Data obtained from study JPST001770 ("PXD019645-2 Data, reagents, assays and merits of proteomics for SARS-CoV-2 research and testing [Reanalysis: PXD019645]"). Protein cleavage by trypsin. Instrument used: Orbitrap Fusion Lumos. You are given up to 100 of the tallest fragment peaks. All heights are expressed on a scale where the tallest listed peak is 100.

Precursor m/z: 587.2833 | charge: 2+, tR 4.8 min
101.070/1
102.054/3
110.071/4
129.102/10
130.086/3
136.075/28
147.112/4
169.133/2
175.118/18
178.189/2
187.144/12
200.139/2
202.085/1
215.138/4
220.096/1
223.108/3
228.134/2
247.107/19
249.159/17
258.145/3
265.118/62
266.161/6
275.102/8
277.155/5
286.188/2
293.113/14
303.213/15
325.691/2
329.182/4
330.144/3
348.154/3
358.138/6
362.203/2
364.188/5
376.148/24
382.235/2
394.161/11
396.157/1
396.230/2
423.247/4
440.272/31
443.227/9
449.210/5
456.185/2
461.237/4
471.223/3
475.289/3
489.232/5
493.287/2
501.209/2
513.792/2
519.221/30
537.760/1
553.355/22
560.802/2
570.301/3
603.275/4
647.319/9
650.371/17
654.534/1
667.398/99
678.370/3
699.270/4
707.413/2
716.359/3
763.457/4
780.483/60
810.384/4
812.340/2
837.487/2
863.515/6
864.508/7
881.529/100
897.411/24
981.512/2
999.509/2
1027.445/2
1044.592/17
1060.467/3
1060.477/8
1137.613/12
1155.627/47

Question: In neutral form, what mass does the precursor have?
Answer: (m/z − 1.00728) × 2 = 1172.552 Da.

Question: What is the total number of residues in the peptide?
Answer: 9 residues.

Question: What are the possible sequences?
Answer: LYSYKPC[Carbamidomethyl]DK
Posterior probability: 0.99

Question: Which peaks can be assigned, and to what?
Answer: y4 = 519.221 | immonium Y = 136.075 | y7 = 897.411 | a2 = 249.159 | y1-18 = 129.102 | y5 = 647.319 | y8 = 1060.477 | b2 = 277.155 | b3 = 364.188 | y7^2 = 449.210 | y1 = 147.112 | y6 = 810.384 | y1-17 = 130.086 | b8 = 1027.445 | y4-18 = 501.209

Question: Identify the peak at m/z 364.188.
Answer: m/z 364.188, ion b3, the first 3 residues (LYS), charge 1+.

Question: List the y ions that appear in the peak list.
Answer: y1, y4, y5, y6, y7 and y8.